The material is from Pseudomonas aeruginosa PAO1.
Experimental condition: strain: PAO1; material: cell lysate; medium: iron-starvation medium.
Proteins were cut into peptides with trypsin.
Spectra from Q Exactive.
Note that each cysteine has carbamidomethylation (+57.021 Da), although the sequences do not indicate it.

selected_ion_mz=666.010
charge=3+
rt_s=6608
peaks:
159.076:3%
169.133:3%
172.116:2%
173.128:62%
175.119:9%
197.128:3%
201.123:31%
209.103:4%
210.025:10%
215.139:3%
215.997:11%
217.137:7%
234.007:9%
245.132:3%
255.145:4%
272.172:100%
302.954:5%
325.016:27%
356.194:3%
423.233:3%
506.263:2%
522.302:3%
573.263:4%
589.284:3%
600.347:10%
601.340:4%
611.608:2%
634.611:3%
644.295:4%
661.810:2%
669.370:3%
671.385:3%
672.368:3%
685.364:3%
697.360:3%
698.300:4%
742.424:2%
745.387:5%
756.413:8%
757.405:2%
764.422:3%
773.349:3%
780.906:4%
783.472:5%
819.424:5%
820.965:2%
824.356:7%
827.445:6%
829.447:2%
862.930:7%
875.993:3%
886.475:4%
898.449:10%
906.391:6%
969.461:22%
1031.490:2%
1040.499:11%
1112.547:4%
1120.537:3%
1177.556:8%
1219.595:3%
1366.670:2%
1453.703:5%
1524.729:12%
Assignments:
ion	m/z
y1 +R	175.119
y2 +P	272.172
y5 +GED	573.263
y6 +A	644.295
y7 +E	773.349
y9 +PV	969.461
y10 +A	1040.499
y11 +H	1177.556
y11++	589.284
y15++	819.424
y17++ +AS	898.449
b2 +SL	201.123
b5 +ASF	506.263
b17++	862.930
y2-NH3	255.145
a2	173.128
int(AS)	159.076
int(PV-CO)	169.133
int(PV)	197.128
int(HA)	209.103
int(TL)	215.139
int(TLHA)	423.233
Hits:
1. SLASFVTLHAPVEAGEDPR - near certain, 99%
PTMs: none | Monoisotopic mass: 1995.0062 Da | Bonds covered: 11 of 18 | Source protein: Pyochelin synthetase PchF (pchF, Q9HWG4) | Location: 949-967 | Species: Pseudomonas aeruginosa | Order taken from the database: S1-L2, A3-S4, V6-L8, P11-V12, G15-D17